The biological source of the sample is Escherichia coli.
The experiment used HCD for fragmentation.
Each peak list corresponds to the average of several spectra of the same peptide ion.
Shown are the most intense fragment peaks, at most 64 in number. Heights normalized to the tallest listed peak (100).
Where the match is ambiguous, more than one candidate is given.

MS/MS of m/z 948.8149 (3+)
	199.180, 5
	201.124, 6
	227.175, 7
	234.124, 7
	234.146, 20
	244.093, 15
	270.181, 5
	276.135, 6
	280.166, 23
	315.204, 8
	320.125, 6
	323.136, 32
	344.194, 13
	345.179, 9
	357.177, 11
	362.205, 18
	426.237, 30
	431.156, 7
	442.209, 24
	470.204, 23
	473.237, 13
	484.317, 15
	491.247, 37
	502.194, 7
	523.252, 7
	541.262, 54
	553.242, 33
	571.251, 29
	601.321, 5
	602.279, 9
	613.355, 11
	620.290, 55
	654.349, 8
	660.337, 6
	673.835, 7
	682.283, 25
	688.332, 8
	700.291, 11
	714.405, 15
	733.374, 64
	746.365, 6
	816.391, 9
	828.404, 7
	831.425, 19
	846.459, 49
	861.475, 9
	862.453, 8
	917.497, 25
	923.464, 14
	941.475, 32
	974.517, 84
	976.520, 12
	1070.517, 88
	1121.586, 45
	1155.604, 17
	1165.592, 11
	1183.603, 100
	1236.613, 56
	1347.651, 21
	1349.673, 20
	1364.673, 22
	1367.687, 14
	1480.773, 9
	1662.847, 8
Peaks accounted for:
m/z 234.146: y2 +SK
m/z 362.205: y3 +Q
m/z 491.247: y4 +E
m/z 620.290: y5 +E
m/z 733.374: y6 +L
m/z 846.459: y7 +L
m/z 917.497: y8 +A
m/z 974.517: y9 +G
m/z 1121.586: y10 +F
m/z 1236.613: y11 +D
m/z 1364.673: y12 +Q
m/z 831.425: y15^2+ +PSL
m/z 323.136: b3 +Q(-17.03)PN
m/z 470.204: b4 +F
m/z 571.251: b5 +T
m/z 700.291: b6 +E
m/z 941.475: b8 +KL
m/z 1070.517: b9 +E
m/z 1183.603: b10 +L
m/z 1367.687: b12 +PS
m/z 1480.773: b13 +L
m/z 1349.673: b24^2+
m/z 344.194: y3-18
m/z 345.179: y3-17
m/z 473.237: y4-18
m/z 602.279: y5-18
m/z 1347.651: y12-17
m/z 673.835: y12-18^2+
m/z 553.242: b5-18
m/z 682.283: b6-18
m/z 923.464: b8-18
m/z 1165.592: b10-18
m/z 442.209: a4
m/z 1155.604: a10
m/z 199.180: LL-28 internal
m/z 201.124: SL internal
m/z 227.175: LL internal
m/z 244.093: QD internal
m/z 276.135: FGA internal
m/z 320.125: DFG internal
m/z 357.177: LQD internal
m/z 426.237: PSLQ internal
m/z 484.317: KLEL internal
m/z 541.262: PSLQD internal
m/z 688.332: PSLQDF internal
Proposed sequence: Q(-17.03)PNFTEKLELPSLQDFGALLEEQSK [99%]
Chemical formula: C128H198N30O43 | Calculated monoisotopic mass: 2843.4229 Da | Bonds covered: 20 of 24 | Source protein: Pyruvate dehydrogenase E1 component (aceE, P0AFG8) | Protein positions: 467-491 | Protein's organism: Escherichia coli